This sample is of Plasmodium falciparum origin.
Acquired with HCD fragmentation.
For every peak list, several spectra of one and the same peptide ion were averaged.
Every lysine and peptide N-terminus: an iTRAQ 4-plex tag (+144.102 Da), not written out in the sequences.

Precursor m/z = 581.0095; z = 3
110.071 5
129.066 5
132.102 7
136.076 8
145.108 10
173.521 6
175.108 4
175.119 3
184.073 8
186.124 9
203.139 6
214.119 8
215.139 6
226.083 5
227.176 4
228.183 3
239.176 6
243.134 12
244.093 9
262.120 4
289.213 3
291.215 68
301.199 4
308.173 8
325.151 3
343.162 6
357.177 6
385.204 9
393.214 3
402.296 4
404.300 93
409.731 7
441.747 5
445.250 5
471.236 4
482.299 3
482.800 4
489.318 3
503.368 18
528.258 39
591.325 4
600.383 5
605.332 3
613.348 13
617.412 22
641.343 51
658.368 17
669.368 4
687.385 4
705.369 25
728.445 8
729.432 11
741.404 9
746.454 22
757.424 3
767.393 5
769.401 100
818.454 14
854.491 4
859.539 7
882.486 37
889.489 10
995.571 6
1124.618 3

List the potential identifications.
* YYGLQILENVIK (firm)

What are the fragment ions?
136.076 [Imm-Y] | 145.108 [intact tag] | 186.124 [int(NV-CO)] | 214.119 [int(NV)] | 215.139 [int(LE-CO)] | 226.083 [int(EN-H2O)] | 227.176 [int(IL)] | 243.134 [int(LE)] | 244.093 [int(EN)] | 291.215 [y1] | 308.173 [b1] | 325.151 [int(ENV-H2O)] | 343.162 [int(ENV)] | 357.177 [int(LEN)] | 404.300 [y2] | 471.236 [b2] | 503.368 [y3] | 528.258 [b3] | 600.383 [y4-NH3] | 613.348 [a4] | 617.412 [y4] | 641.343 [b4] | 728.445 [y5-H2O] | 729.432 [y5-NH3] | 741.404 [a5] | 746.454 [y5] | 769.401 [b5] | 854.491 [a6] | 859.539 [y6] | 882.486 [b6] | 995.571 [b7] | 1124.618 [b8]

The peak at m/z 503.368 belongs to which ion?
Peak at m/z 503.368, assigned y3: the last 3 residues (VIK), charge 1+.

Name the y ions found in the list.
y1, y2, y3, y4, y5 and y6.

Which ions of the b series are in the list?
b1, b2, b3, b4, b5, b6, b7 and b8.